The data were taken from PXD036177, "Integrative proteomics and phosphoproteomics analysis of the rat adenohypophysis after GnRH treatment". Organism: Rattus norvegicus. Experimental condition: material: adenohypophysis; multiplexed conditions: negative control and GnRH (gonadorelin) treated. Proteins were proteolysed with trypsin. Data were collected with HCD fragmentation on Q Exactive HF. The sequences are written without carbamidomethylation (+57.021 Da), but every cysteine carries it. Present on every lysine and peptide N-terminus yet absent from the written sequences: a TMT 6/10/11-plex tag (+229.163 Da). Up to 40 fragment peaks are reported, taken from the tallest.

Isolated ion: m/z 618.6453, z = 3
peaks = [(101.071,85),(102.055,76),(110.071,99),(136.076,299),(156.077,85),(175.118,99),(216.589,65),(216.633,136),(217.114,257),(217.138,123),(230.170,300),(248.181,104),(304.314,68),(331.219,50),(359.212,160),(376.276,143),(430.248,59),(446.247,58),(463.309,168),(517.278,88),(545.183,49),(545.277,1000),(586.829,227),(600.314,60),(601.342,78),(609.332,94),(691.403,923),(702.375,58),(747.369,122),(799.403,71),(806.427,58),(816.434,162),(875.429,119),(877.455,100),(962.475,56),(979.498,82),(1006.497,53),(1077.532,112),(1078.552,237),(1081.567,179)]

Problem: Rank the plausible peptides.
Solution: ESATEQYNTNALQR
Match probability: 0.99

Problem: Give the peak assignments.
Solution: 545.277 y9-H2O 2+ | 230.170 tag ion | 136.076 immonium Y | 816.434 y7 | 359.212 b1 | 747.369 b5 | 875.429 b6 | 175.118 y1 | 517.278 b3 | 101.071 immonium Q | 979.498 y8 | 601.342 y5 | 102.055 immonium E | 799.403 y7-NH3 | 600.314 b4-H2O | 446.247 b2 | 962.475 y8-NH3 | 331.219 a1